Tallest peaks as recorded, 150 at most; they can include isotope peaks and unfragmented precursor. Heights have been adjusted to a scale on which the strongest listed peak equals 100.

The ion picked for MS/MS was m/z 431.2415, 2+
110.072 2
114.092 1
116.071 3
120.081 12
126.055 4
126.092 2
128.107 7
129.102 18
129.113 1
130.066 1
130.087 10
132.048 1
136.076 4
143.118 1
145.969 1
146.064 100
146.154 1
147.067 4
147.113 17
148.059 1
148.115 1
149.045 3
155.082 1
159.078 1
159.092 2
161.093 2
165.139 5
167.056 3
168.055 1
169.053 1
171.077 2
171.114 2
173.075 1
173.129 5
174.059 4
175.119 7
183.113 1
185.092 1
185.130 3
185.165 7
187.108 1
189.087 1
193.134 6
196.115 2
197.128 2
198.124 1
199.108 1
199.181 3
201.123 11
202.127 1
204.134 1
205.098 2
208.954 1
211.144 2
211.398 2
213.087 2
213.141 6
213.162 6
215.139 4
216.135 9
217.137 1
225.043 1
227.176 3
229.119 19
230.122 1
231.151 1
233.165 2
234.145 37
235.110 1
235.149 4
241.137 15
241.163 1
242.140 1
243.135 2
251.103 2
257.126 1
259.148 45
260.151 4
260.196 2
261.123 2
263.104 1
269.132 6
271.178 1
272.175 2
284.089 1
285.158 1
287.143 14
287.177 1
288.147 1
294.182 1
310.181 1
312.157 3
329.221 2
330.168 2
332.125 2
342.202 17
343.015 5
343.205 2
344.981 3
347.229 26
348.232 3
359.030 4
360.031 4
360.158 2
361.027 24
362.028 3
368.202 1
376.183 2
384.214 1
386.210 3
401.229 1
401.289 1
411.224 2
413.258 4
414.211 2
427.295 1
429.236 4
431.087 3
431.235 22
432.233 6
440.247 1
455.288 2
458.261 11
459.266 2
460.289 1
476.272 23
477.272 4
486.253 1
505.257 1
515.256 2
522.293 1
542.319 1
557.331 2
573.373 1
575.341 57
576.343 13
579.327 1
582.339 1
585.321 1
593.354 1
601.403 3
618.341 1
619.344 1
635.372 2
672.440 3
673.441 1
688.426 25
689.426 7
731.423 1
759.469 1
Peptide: [+42.0106]-MLVELSK (medium, 80%); another sequence or form (very low, 20%)
Observed mass: 860.468 Da
Ions assigned: y1-H2O (129.102); y1-NH3 (130.087); a1 (146.064); a1 M+1 (147.067); y1 (147.113); y1 M+1 (148.115); internal LS-CO (173.129); b1 (174.059); internal LS-H2O (183.113); internal LV-CO (185.165); internal LS (201.123); internal LS M+1 (202.127); internal LV (213.162); internal EL-CO (215.139); y2-H2O (216.135); y2-H2O M+1 (217.137); internal VE (229.119); internal VE M+1 (230.122); y2 (234.145); y2 M+1 (235.149); internal EL (243.135); a2 (259.148); a2 M+1 (260.151); b2-H2O (269.132); b2 (287.143); b2 M+1 (288.147); internal ELS-H2O (312.157); y3-H2O (329.221); internal ELS (330.168); internal LVE (342.202); internal LVE M+1 (343.205); y3 (347.229); y3 M+1 (348.232); b3-H2O (368.202); b3 (386.210); internal VELS (429.236); internal LVEL (455.288); y4-H2O (458.261); y4-H2O M+1 (459.266); y4 (476.272); y4 M+1 (477.272); b4 (515.256); y5-H2O (557.331); y5 (575.341); y5 M+1 (576.343); y6 (688.426); y6 M+1 (689.426)

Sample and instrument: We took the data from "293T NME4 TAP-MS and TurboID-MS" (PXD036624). In terms of species, the sample is from Homo sapiens. The sample: strain: HEK293T; material: cells; treatment: bait: NME4. The proteins had been digested by trypsin. Fragment spectra were generated by HCD and measured on Q Exactive HF.